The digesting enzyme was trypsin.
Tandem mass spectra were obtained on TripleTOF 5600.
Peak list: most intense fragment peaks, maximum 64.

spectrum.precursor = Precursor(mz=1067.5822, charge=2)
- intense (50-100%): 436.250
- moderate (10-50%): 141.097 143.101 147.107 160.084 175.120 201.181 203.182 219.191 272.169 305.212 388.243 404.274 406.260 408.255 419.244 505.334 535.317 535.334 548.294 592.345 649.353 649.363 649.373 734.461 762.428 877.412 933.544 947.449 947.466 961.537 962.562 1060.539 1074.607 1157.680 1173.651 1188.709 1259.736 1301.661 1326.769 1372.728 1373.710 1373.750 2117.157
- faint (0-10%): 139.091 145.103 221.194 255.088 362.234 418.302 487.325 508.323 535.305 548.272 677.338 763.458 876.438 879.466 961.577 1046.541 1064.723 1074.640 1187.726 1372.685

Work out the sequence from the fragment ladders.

Precursor m/z 1067.5822 at 2+ works out to 2133.150 Da neutral mass.

y-ion series, C-terminus onward, starting at 19.018 (water plus a proton):
y1 175.120: +156.102 = R
y3 419.244: +244.124 = a gap that may be F + P, or L/I + M (this step gives no order)
y4 548.294: +129.050 = E
y5 677.338: +129.044 = E
y7 876.438: +199.100 = a gap that may be A + Q (this step gives no order)
y8 947.466: +71.028 = A
y9 1060.539: +113.073 = L/I
y? 1372.728: +312.189 = possibly R + R
The last y ion falls 761.43 short of MH+, which corresponds to a gap of unknown composition

Here is the b series, read from the N-terminus and starting from a proton (1.007):
b1 436.250: +435.243 = M with the terminal +304.21
b2 535.317: +99.067 = V
b3 592.345: +57.028 = G
b4 649.363: +57.018 = G
b? 961.537: +312.174 = a gap of unknown composition
b? 1074.640: +113.103 = L/I
b? 1187.726: +113.086 = L/I

The complement of y 1372.728 lies 113.07 from b 649.363: L/I
The complement of y 1372.728 lies 199.10 from b 961.537: a gap that may be A + Q (this step gives no order)

Result: (itraq8)-MVGGL(199.10 Da)LLA(199.100 Da)EE(244.124 Da)R, incomplete where a mass is shown. Any L could be I.

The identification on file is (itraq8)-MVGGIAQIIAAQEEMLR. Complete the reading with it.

The gap of 199.10 is AQ, calculated 199.096.
The gap of 199.100 is AQ, calculated 199.096.
The gap of 244.124 is ML, calculated 244.125.
Calculated mass 2133.159 Da; observed 2133.150 Da.

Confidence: very high, 99%
Fragment ions:
175.120: y1
305.212: cleaved tag
408.255: a1
419.244: y3
436.250: b1
535.317: b2
548.294: y4
592.345: b3
649.363: b4
677.338: y5
876.438: y7
947.466: y8
961.537: b7
1060.539: y9
1074.640: b8
1173.651: y10
1187.726: b9
1372.728: y12